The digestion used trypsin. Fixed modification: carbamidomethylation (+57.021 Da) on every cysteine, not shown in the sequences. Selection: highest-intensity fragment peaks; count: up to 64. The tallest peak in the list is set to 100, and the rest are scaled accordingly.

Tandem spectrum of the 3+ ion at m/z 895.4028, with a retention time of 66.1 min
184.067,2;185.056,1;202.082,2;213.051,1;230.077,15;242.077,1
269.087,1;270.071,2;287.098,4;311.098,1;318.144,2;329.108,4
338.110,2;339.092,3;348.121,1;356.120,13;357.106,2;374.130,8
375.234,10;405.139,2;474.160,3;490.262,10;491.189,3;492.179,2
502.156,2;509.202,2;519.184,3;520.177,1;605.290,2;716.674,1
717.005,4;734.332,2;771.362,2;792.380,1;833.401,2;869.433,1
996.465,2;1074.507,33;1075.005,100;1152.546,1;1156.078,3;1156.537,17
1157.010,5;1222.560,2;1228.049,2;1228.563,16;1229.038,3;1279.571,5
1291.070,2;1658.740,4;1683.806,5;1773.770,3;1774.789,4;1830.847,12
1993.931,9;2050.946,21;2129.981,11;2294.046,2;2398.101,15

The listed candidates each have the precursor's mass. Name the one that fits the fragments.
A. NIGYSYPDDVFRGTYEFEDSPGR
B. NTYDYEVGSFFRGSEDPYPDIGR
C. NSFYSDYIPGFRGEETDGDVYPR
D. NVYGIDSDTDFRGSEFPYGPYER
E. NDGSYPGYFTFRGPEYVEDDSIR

Answer: E
Tally of matched b and y ions: 2 for A, 0 for B, 1 for C, 0 for D and 18 for E.

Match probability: 99%
Assigned peaks:
a2: 202.082
b2-17: 213.051
b2: 230.077
b3-18: 269.087
b3-17: 270.071
b3: 287.098
YPG internal: 318.144
b4-18: 356.120
b4-17: 357.106
b4: 374.130
y3: 375.234
y4: 490.262
b5-18: 519.184
y5: 605.290
y6: 734.332
y7: 833.401
y8: 996.465
y18^2: 1074.507
y10: 1222.560
y21^2: 1228.049
y11: 1279.571
y14: 1683.806
y15: 1830.847
y16: 1993.931
y17: 2050.946
y18-18: 2129.981
y19-17: 2294.046
y20: 2398.101